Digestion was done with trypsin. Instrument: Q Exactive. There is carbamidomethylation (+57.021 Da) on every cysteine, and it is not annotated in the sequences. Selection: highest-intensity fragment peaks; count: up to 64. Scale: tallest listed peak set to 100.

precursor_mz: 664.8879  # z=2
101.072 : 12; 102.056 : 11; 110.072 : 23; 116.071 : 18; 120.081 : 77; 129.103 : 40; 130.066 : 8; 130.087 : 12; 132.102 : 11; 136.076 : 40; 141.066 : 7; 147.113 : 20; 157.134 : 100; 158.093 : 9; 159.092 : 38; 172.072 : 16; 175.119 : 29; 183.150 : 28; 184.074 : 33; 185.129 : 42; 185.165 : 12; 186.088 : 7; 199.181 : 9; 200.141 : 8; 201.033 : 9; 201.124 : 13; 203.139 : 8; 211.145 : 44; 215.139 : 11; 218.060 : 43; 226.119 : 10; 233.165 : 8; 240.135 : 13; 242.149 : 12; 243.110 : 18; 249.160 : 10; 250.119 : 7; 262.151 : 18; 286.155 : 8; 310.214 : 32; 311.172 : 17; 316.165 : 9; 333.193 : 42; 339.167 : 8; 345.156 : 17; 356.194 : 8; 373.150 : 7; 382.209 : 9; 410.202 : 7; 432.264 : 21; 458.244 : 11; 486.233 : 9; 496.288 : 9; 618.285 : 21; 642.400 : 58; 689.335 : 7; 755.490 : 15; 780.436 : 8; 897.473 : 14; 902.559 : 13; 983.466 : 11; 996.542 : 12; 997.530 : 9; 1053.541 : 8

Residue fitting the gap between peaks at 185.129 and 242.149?
The interval measures 57.020 and matches glycine (G), residue mass 57.021.

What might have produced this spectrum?
- ALGNAFLPIVWK - almost certain, 99%

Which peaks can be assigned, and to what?
147.113 is y1, 333.193 is y2, 432.264 is y3, 642.400 is y5, 755.490 is y6, 902.559 is y7, 185.129 is b2, 242.149 is b3, 356.194 is b4, 129.103 is y1-H2O, 130.087 is y1-NH3, 316.165 is y2-NH3, 339.167 is b4-NH3, 410.202 is b5-NH3, 157.134 is a2, 243.110 is int. GNA, 310.214 is int. PIV, 120.081 is imm. F, 159.092 is imm. W

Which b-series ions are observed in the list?
b2, b3 and b4.

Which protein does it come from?
E3 ubiquitin-protein ligase (ubr1, Q7SGT6), residues 1520 to 1531.

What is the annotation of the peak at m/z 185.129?
The peak at m/z 185.129 is the ion b2, which here means the first 2 residues (AL), charge 1+.

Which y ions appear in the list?
y1, y2, y3, y5, y6 and y7.